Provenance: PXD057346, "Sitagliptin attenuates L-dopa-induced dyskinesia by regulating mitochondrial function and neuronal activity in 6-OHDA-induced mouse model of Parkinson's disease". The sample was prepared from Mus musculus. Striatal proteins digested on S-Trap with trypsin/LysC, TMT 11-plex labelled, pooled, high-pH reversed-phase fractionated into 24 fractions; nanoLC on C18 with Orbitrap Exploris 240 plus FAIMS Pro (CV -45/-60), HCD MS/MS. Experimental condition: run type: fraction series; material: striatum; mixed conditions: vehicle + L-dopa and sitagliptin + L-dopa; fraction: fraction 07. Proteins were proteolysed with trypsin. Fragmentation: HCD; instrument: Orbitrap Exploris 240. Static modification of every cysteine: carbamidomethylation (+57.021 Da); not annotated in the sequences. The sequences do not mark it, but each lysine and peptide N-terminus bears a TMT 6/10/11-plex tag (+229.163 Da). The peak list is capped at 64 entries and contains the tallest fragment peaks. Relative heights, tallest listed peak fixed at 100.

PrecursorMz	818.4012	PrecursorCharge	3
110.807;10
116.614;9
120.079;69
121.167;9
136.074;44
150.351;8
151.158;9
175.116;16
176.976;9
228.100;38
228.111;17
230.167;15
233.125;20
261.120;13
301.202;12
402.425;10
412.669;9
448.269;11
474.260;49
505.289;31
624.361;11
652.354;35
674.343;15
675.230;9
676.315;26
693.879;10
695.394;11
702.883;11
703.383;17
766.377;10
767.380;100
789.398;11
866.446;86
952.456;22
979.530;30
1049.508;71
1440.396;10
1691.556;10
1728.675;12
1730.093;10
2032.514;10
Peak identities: b5 = 767.380; b6 = 866.446; y9 = 1049.508; imm F = 120.079; y4 = 474.260; imm Y = 136.074; b4 = 652.354; b3 = 505.289; b7 = 979.530; y6 = 676.315; y8 = 952.456; internal PY-CO = 233.125; y1 = 175.116; tag ion = 230.167; internal PY = 261.120; b1 = 301.202; b2 = 448.269; y7 = 789.398; a4 = 624.361
Top candidate: AFGFN(+0.98)VLFYDPYLSDGIER (confidence 99%)
Modifications: deamidation on N5
Calculated mass: 2452.2154 Da
Precursor error: -13.7 ppm
Explained intensity: 72%
Backbone bonds with an ion: 13 of 18
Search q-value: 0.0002
From protein: C-terminal-binding protein 1 (Ctbp1, O88712)
Position in protein: 195-213
Organism: Mus musculus
Observed mass: 2452.182 Da
Stretches of unproven order: F8-D10, S14-D15, G16-E18